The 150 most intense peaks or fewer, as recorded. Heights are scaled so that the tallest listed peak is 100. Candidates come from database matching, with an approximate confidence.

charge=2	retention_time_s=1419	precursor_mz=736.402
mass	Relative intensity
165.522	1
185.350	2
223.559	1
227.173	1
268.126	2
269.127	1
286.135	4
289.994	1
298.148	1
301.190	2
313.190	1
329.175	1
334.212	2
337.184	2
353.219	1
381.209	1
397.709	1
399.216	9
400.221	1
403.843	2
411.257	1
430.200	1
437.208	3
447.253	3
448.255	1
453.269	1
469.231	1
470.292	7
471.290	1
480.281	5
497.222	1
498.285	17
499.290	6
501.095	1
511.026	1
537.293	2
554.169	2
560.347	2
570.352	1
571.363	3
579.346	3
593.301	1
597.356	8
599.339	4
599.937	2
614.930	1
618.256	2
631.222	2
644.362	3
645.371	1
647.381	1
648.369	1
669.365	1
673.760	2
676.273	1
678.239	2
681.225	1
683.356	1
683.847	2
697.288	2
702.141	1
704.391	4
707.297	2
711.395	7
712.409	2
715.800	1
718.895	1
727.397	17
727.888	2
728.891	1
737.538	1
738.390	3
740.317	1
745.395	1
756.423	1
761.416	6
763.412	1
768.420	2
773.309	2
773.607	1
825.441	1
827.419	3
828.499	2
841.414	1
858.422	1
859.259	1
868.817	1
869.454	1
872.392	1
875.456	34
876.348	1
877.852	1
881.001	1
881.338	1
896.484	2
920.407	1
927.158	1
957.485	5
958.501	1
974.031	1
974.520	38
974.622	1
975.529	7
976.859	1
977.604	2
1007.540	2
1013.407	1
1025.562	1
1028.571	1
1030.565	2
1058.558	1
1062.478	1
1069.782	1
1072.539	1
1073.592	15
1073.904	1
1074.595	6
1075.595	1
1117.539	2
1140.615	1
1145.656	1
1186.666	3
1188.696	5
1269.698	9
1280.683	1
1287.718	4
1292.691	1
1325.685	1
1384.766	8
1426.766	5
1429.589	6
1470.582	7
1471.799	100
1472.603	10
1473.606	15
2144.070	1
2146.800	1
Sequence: SPTLVVNGGSINSVK [firm, 99%]
Modified residues: none
Molecular formula: C63H110N18O22
Backbone bonds with an ion: 12 of 14
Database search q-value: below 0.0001
Precursor neutral mass: 1470.789 Da
Order taken from the database: N12-V14
Fragment assignments: {"268.126": "b3-18", "286.135": "b3", "381.209": "y8^2", "399.216": "b4", "400.221": "b4 M+1", "411.257": "PTLV internal", "447.253": "y4", "448.255": "y4 M+1", "470.292": "a5", "480.281": "b5-18", "498.285": "b5", "499.290": "b5 M+1", "537.293": "y11^2", "560.347": "y5", "579.346": "b6-18", "597.356": "b6", "644.362": "y13^2", "647.381": "y6", "704.391": "y7", "711.395": "b7", "727.397": "prec-18^2", "727.888": "prec-17^2", "761.416": "y8", "768.420": "b8", "825.441": "b9", "858.422": "y9-17", "875.456": "y9", "957.485": "y10-17", "974.520": "y10", "975.529": "y10 M+1", "1007.540": "b11-18", "1025.562": "b11", "1073.592": "y11", "1074.595": "y11 M+1", "1075.595": "y11 M+2", "1186.666": "y12", "1269.698": "y13-18", "1287.718": "y13", "1325.685": "b14", "1384.766": "y14", "1471.799": "prec"}

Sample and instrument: The sample analysed here came from Periconia digitata. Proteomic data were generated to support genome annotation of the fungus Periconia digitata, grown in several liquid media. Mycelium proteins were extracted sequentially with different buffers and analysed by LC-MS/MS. Experimental condition: strain: Y3 (CNCM I-4278); material: mycelium. Proteolysis was carried out with trypsin. Instrument for these spectra: timsTOF Pro.